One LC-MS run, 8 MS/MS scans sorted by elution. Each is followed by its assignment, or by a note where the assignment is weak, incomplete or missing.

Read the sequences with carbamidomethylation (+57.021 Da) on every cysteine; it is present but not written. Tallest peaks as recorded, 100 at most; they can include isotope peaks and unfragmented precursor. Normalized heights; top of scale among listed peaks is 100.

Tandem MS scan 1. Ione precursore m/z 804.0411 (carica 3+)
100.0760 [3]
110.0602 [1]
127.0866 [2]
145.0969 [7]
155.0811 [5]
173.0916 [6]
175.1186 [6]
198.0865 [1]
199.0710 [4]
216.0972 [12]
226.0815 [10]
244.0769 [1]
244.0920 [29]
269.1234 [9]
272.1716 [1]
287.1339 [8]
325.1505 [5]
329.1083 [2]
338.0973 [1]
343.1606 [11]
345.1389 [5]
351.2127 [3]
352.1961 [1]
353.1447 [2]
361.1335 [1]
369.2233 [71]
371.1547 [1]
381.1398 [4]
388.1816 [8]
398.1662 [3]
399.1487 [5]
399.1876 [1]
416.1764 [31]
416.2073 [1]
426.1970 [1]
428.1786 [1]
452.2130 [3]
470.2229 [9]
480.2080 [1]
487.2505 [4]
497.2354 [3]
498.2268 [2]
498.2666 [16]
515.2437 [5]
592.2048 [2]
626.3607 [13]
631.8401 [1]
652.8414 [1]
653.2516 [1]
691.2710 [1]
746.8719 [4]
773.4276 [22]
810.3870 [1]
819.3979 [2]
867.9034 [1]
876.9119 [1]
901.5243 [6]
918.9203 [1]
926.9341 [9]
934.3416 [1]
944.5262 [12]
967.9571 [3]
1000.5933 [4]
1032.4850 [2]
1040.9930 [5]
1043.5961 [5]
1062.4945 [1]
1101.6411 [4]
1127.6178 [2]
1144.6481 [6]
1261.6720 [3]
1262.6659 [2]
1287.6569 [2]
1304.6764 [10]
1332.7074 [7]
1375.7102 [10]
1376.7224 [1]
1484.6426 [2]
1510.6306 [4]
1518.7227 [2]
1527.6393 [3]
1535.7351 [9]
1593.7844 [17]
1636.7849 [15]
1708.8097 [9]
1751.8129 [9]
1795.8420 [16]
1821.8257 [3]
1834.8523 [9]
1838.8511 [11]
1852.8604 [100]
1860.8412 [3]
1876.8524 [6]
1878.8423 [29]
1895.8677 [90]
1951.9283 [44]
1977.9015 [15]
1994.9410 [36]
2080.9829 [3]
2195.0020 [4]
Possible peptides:
1. ATNEVGSDTCACTVK[Carbamyl]FKEPPR | 0.90
Modifications: carbamylation on K15
Intensity explained: 64%
Cleavages seen: 19 of 20
Protein: Titin (Ttn, A2ASS6)
Protein's organism: Mus musculus
Assignments: [(145.0969, "a2"), (155.0811, "b2-H2O"), (173.0916, "b2"), (175.1186, "y1"), (198.0865, "TN-H2O internal"), (216.0972, "TN internal"), (226.0815, "NE-H2O internal"), (244.0920, "NE internal"), (269.1234, "b3-H2O"), (272.1716, "y2"), (287.1339, "b3"), (325.1505, "NEV-H2O internal"), (343.1606, "NEV internal"), (345.1389, "TNE internal"), (351.2127, "y3-H2O"), (352.1961, "y3-NH3"), (361.1335, "GSDT internal"), (369.2233, "y3"), (388.1816, "a4"), (398.1662, "b4-H2O"), (399.1487, "b4-NH3"), (416.1764, "b4"), (487.2505, "a5"), (497.2354, "b5-H2O"), (498.2666, "y4"), (515.2437, "b5"), (626.3607, "y5"), (652.8414, "y10++"), (773.4276, "y6"), (810.3870, "y13-NH3++"), (867.9034, "y14-NH3++"), (944.5262, "y7"), (1043.5961, "y8"), (1062.4945, "y18++"), (1127.6178, "y9-NH3"), (1144.6481, "y9"), (1287.6569, "y10-NH3"), (1304.6764, "y10"), (1375.7102, "y11"), (1376.7224, "y11 M+1"), (1518.7227, "y12-NH3"), (1535.7351, "y12"), (1636.7849, "y13"), (1751.8129, "y14"), (1821.8257, "y15-NH3"), (1838.8511, "y15"), (1878.8423, "y16-NH3"), (1895.8677, "y16"), (1977.9015, "y17-NH3"), (1994.9410, "y17")]

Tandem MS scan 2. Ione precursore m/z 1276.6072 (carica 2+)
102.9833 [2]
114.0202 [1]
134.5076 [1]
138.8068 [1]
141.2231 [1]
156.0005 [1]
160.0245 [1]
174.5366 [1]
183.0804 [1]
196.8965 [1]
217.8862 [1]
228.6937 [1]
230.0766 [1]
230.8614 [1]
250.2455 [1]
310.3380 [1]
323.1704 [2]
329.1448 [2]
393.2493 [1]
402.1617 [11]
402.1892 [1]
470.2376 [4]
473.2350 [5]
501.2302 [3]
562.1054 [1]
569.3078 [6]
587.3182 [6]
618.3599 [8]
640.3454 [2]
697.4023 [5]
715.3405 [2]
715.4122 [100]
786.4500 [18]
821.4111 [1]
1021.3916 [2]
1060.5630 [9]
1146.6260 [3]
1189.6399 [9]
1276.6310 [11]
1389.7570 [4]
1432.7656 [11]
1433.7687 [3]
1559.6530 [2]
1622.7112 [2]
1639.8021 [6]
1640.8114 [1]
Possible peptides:
1. ATNDVGSDTCVGSVTMK[Acetyl]APPQFVK at M+1 | 0.90
Modifications: acetylation on K17
Intensity explained: 63%
Cleavages seen: 7 of 23
Protein: Titin (Ttn, A2ASS6)
Protein's organism: Mus musculus
Assignments: [(230.0766, "ND internal"), (323.1704, "PPQ internal"), (329.1448, "NDV internal"), (393.2493, "y3"), (402.1617, "b4"), (470.2376, "PPQF internal"), (473.2350, "a5"), (501.2302, "b5"), (569.3078, "PPQFV internal"), (618.3599, "y5"), (715.4122, "y6"), (786.4500, "y7"), (1021.3916, "b10")]

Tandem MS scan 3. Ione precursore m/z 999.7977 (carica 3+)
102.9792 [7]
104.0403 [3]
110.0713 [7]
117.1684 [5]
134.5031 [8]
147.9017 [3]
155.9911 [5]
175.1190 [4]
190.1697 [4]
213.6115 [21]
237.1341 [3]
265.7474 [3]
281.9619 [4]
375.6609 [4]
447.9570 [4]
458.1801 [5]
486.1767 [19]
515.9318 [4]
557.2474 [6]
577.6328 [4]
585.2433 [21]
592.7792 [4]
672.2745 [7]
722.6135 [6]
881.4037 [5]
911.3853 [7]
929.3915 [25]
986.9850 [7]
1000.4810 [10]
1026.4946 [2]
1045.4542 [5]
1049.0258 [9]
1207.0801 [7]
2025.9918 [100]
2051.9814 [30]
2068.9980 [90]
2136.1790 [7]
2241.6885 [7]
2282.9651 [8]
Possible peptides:
1. TSCHVSWAPPEN[Deamidated]DGGSQVTHYIVEK[Acetyl]R | 0.45
2. TSCHVSWAPPENDGGSQ[Deamidated]VTHYIVEK[Acetyl]R | 0.10
Assignments, taking the likeliest candidate: [(110.0713, "imm(H)"), (175.1190, "y1"), (237.1341, "HV internal"), (458.1801, "a4"), (486.1767, "b4"), (557.2474, "a5"), (585.2433, "b5"), (672.2745, "b6"), (911.3853, "b8-H2O"), (929.3915, "b8"), (1026.4946, "y18-NH3++"), (1207.0801, "y21++"), (2051.9814, "y18-NH3"), (2068.9980, "y18")]

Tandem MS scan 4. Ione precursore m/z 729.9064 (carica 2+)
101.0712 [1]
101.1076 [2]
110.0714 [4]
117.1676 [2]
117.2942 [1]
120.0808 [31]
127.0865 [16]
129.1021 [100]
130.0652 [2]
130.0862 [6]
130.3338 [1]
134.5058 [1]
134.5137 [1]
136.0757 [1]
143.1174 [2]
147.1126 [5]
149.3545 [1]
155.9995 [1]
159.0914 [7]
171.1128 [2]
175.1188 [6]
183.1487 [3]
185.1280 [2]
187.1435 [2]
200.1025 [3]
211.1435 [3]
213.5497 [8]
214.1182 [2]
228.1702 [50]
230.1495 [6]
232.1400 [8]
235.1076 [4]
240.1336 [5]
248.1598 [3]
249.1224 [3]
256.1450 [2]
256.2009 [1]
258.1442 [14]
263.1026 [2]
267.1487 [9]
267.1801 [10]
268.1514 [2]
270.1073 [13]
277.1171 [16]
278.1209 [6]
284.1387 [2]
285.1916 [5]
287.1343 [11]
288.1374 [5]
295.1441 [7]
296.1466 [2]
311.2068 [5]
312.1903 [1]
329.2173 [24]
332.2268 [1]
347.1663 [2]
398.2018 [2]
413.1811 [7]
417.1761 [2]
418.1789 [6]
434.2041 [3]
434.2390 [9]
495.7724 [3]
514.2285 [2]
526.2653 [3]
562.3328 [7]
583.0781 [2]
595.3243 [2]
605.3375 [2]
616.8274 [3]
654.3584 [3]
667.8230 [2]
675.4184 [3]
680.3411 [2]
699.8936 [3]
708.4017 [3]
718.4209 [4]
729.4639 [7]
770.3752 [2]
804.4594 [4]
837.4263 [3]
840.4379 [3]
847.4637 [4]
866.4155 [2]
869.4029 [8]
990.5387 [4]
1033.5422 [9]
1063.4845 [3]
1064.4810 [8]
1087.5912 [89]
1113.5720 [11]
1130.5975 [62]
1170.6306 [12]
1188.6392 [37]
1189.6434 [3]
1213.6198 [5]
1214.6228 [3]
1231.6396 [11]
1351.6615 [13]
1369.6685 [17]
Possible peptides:
1. VKTPWELK[Carbamyl]WTK | 0.90
Modifications: carbamylation on K8
Intensity explained: 41%
Cleavages seen: 9 of 10
Assignments: [(101.1076, "imm(K)"), (129.1021, "y1-H2O"), (130.0862, "y1-NH3"), (147.1126, "y1"), (159.0914, "imm(W)"), (211.1435, "b2-NH3"), (228.1702, "b2"), (230.1495, "y2-H2O"), (248.1598, "y2"), (311.2068, "b3-H2O"), (312.1903, "b3-NH3"), (329.2173, "b3"), (413.1811, "PWE internal"), (434.2390, "y3"), (514.2285, "TPWE internal"), (526.2653, "PWEL internal"), (595.3243, "b5-NH3"), (605.3375, "y4"), (718.4209, "y5"), (847.4637, "y6"), (1033.5422, "y7"), (1113.5720, "y8-NH3"), (1130.5975, "y8"), (1231.6396, "y9")]

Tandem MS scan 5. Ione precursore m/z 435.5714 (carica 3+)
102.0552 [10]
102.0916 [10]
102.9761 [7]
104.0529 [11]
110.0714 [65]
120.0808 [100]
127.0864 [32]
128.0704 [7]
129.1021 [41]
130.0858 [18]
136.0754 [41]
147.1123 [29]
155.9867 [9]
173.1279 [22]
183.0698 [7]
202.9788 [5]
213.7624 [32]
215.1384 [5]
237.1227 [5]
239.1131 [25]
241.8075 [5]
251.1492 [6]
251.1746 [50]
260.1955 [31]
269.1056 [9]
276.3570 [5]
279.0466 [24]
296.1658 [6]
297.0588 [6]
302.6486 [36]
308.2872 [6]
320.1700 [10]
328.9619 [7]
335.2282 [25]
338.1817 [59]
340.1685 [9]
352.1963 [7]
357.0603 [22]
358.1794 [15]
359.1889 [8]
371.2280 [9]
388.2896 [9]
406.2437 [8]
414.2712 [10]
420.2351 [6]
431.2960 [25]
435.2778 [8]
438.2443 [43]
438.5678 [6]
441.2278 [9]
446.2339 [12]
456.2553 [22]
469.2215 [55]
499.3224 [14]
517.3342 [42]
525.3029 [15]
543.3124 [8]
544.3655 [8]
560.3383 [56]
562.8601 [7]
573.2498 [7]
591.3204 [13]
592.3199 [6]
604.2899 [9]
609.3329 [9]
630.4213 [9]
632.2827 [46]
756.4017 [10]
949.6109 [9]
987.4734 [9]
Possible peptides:
1. SLHMYLEK[Carbamyl]LK | 0.90
Modifications: carbamylation on K8
Intensity explained: 42%
Cleavages seen: 8 of 9
Protein: Enoyl-CoA delta isomerase 1, mitochondrial (Eci1, P42125)
Protein's organism: Mus musculus
Assignments: [(102.0552, "imm(E)"), (104.0529, "imm(M)"), (110.0714, "imm(H)"), (129.1021, "y1-H2O"), (130.0858, "y1-NH3"), (136.0754, "imm(Y)"), (147.1123, "y1"), (173.1279, "a2"), (260.1955, "y2"), (320.1700, "b3-H2O"), (338.1817, "b3"), (414.2712, "y3-NH3"), (431.2960, "y3"), (441.2278, "a4"), (469.2215, "b4"), (543.3124, "y4-NH3"), (560.3383, "y4"), (604.2899, "a5"), (609.3329, "y9++"), (632.2827, "b5")]

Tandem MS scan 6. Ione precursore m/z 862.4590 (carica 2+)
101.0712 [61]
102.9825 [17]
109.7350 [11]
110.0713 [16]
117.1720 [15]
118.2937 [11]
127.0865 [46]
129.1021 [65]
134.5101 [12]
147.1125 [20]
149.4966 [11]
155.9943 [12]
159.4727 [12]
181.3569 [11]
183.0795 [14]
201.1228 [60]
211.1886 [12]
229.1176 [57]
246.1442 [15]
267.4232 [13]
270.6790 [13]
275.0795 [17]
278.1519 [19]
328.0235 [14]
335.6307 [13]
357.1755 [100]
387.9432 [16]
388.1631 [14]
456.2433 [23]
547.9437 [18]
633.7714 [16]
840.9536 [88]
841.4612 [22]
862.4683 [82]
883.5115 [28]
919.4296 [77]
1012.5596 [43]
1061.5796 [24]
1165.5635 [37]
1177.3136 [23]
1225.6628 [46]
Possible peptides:
1. DLQVNVEHLVQK[Acetyl]MK at M+1 | 0.50
Assignments: [(101.0712, "imm(Q)"), (110.0713, "imm(H)"), (129.1021, "y1-H2O"), (147.1125, "y1"), (201.1228, "a2"), (229.1176, "b2"), (278.1519, "y2"), (357.1755, "b3"), (456.2433, "b4")]

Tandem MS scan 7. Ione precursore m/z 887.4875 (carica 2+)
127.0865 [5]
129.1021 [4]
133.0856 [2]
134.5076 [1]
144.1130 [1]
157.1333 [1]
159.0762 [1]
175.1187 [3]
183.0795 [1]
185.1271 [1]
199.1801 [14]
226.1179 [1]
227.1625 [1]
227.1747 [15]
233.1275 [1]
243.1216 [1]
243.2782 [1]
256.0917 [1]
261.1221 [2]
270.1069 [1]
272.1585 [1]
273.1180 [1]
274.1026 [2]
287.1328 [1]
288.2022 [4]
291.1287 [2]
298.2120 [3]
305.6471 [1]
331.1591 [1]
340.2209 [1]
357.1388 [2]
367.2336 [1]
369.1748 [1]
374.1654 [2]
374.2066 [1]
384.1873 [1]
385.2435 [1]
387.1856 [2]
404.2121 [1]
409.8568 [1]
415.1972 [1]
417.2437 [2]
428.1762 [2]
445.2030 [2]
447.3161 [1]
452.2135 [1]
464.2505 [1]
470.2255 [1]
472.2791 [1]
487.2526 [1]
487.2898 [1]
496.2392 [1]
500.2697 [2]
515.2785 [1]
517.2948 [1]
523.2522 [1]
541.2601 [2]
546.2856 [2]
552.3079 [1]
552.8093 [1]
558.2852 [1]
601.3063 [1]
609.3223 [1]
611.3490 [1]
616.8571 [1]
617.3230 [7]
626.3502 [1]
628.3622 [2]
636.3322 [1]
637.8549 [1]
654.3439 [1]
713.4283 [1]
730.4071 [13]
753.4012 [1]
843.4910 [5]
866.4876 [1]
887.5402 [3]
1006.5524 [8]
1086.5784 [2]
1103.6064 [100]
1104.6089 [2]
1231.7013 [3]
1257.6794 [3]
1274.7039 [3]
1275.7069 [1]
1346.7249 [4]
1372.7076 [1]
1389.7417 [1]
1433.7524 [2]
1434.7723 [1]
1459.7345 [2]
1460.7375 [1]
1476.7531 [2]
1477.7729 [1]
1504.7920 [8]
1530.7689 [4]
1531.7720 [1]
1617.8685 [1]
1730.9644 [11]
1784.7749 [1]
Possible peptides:
1. ILASDK[Carbamyl]PYILAEELR | 0.90
Modifications: carbamylation on K6
Intensity explained: 75%
Cleavages seen: 13 of 14
Protein: Alpha-actinin-2 (Actn2, Q9JI91)
Protein's organism: Mus musculus
Assignments: [(157.1333, "LA-CO internal"), (159.0762, "AS internal"), (175.1187, "y1"), (185.1271, "LA internal"), (199.1801, "a2"), (227.1747, "b2"), (233.1275, "PY-CO internal"), (256.0917, "ASD-H2O internal"), (261.1221, "PY internal"), (272.1585, "LAS internal"), (274.1026, "ASD internal"), (287.1328, "DK[Carbamyl] internal"), (288.2022, "y2"), (298.2120, "b3"), (367.2336, "b4-H2O"), (374.1654, "SDK[Carbamyl] internal"), (374.2066, "PYI internal"), (384.1873, "DK[Carbamyl]P internal"), (385.2435, "b4"), (387.1856, "LASD internal"), (417.2437, "y3"), (445.2030, "ASDK[Carbamyl] internal"), (487.2898, "PYIL internal"), (500.2697, "b5"), (546.2856, "y4"), (552.3079, "y9++"), (617.3230, "y5"), (637.8549, "y10++"), (654.3439, "b6-NH3"), (730.4071, "y6"), (843.4910, "y7"), (1006.5524, "y8"), (1086.5784, "y9-NH3"), (1103.6064, "y9"), (1104.6089, "y9 M+1"), (1257.6794, "y10-NH3"), (1274.7039, "y10"), (1275.7069, "y10 M+1"), (1372.7076, "y11-NH3"), (1389.7417, "y11"), (1459.7345, "y12-NH3"), (1460.7375, "y12-NH3 M+1"), (1476.7531, "y12"), (1530.7689, "y13-NH3"), (1531.7720, "y13-NH3 M+1")]

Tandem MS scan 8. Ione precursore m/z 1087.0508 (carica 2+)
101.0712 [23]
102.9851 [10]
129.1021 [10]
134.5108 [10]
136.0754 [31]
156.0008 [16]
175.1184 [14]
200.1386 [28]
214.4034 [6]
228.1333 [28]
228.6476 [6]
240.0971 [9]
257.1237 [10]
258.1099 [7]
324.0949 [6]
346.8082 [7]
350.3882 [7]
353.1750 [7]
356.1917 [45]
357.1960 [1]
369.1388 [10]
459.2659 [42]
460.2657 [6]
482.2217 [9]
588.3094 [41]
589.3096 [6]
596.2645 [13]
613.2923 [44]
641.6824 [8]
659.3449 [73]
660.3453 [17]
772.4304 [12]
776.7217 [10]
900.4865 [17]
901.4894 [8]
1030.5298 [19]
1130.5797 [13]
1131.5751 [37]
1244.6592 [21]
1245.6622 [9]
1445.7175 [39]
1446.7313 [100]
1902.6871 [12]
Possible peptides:
1. NLQQEISDLTEQIAEGGK[Acetyl]R at M+2 | 0.99
Modifications: acetylation on K18
Intensity explained: 75%
Cleavages seen: 11 of 18
Assignments: [(101.0712, "imm(Q)"), (175.1184, "y1"), (200.1386, "a2"), (228.1333, "b2"), (240.0971, "QE-H2O internal"), (257.1237, "QQ internal"), (258.1099, "QE internal"), (356.1917, "b3"), (357.1960, "b3 M+1"), (459.2659, "y4"), (460.2657, "y4 M+1"), (588.3094, "y5"), (589.3096, "y5 M+1"), (596.2645, "b5-NH3"), (613.2923, "b5"), (659.3449, "y6"), (660.3453, "y6 M+1"), (772.4304, "y7"), (900.4865, "y8"), (901.4894, "y8 M+1"), (1130.5797, "y10"), (1131.5751, "y10 M+1"), (1445.7175, "y13"), (1446.7313, "y13 M+1")]

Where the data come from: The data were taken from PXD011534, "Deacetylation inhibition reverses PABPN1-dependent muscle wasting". Sample species: Mus musculus. The study asks how reduced PABPN1 levels cause muscle wasting by comparing proteome and acetylome of mouse muscles expressing shRNA against PABPN1 with control muscles. Acetylated peptides were enriched with anti-acetyl-lysine beads and analysed alongside total proteomes. enzyme=trypsin. The mass spectrometer was Q Exactive.